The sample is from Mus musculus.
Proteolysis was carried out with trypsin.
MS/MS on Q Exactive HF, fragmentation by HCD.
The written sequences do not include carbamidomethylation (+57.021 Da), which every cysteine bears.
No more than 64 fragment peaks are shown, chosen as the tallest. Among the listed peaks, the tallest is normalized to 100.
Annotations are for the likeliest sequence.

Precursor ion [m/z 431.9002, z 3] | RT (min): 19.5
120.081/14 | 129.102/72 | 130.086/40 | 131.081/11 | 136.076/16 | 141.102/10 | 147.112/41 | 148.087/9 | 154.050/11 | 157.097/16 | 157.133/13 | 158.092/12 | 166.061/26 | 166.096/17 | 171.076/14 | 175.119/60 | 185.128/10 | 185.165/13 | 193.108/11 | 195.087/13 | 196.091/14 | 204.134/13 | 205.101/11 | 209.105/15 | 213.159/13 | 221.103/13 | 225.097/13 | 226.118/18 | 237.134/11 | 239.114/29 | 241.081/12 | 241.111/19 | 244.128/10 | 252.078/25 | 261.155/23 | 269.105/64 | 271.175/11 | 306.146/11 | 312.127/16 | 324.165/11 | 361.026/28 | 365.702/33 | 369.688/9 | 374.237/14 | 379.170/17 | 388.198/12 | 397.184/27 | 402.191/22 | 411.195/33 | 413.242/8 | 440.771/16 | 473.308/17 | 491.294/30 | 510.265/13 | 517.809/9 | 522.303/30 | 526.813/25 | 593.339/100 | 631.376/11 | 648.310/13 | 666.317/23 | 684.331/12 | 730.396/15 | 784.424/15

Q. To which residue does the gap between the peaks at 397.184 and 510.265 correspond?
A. Measured gap 113.081 versus residue mass 113.084: a match to leucine or isoleucine (L/I).

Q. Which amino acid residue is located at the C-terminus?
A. Lysine, i.e. K.

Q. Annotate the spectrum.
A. {"y1": 147.112, "y2": 261.155, "y2++": 131.081, "y3": 374.237, "y4": 473.308, "y7": 784.424, "b2": 239.114, "b4": 397.184, "b5": 510.265, "b7": 684.331, "b8++": 411.195, "y1-H2O": 129.102, "y1-NH3": 130.086, "y2-NH3": 244.128, "y5-NH3": 593.339, "b2-H2O": 221.103, "b4-H2O": 379.170, "b7-H2O": 666.317, "b8-H2O++": 402.191, "SSH internal": 312.127, "SHV internal": 324.165}

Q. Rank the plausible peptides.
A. HTSALSSHVLNK - 0.99

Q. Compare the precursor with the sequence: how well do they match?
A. The calculated m/z equals 431.9018; accordingly, the error equals -3.8 ppm.

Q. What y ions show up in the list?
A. y1, y2, y3, y4 and y7.